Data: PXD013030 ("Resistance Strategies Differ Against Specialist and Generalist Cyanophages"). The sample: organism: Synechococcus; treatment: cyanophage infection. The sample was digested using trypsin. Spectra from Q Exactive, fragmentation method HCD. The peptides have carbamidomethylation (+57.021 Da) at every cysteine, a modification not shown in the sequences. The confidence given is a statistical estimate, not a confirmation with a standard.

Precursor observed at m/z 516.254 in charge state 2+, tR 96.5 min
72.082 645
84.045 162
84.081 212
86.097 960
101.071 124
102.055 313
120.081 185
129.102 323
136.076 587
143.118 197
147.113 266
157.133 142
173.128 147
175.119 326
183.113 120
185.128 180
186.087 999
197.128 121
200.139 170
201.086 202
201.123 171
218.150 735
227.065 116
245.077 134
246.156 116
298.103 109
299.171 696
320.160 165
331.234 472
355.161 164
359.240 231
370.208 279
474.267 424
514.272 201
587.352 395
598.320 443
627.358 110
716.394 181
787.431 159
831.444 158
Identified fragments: 175.119 (y1 +R); 246.156 (y2 +A); 359.240 (y3 +L); 474.267 (y4 +D); 587.352 (y5 +L); 716.394 (y6 +E); 787.431 (y7 +A); 245.077 (b2 +ED); 227.065 (b2-H2O); 298.103 (b3-H2O); 102.055 (a1); 84.045 (imm E-H2O); 86.097 (imm L/I)
Leading candidate: EDAELDLAR
ID confidence: 99%
Alternatives: none found
Cleavages seen: 7 of 8
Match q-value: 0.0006
Measured neutral mass: 1030.493 Da